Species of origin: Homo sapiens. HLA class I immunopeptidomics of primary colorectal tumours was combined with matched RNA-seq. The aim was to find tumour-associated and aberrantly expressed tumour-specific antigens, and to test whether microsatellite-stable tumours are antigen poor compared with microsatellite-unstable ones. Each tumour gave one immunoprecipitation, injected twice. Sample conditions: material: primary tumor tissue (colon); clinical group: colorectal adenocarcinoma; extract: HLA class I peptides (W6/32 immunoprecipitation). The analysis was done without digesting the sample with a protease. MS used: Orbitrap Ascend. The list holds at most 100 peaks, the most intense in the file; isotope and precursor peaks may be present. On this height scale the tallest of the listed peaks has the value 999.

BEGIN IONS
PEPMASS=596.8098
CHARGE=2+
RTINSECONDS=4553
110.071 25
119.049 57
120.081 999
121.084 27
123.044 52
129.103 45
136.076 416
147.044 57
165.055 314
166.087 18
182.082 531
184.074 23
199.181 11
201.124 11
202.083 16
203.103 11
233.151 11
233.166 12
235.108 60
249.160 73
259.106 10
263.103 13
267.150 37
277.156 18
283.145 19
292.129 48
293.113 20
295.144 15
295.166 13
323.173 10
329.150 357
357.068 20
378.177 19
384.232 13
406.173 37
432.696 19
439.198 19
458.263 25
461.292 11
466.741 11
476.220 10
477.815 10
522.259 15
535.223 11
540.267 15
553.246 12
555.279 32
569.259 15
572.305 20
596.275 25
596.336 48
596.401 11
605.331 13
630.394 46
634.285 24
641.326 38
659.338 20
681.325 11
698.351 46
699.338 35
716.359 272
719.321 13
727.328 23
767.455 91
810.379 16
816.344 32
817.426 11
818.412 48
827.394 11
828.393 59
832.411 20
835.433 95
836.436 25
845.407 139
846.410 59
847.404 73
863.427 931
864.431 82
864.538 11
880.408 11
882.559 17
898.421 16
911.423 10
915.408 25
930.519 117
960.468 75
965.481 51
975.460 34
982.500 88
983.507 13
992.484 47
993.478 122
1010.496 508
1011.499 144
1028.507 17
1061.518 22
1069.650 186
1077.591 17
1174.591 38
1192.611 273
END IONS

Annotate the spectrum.
233.151 y2 +TL, 630.394 y5 +RIQ, 767.455 y6 +H, 384.232 y6(2+), 930.519 y7 +Y, 1077.591 y8 +F, 263.103 b2 +DF, 719.321 b5 +YHR, 832.411 b6 +I, 960.468 b7 +Q, 1061.518 b8 +T, 522.259 b8-H2O(2+), 235.108 a2, 1192.611 p, 110.071 imm(H), 120.081 imm(F), 136.076 imm(Y), 121.084 imm(F) isotope

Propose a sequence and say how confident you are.
  DFYHRIQTL - 0.99

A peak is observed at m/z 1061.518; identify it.
The ion b8 accounts for m/z 1061.518: the first 8 residues (DFYHRIQT), charge 1+.

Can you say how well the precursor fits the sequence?
Compared with the calculated m/z (596.8091), the error amounts to +1.2 ppm.

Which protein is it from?
Galectin-related protein (LGALSL, Q3ZCW2), residues 146 to 154.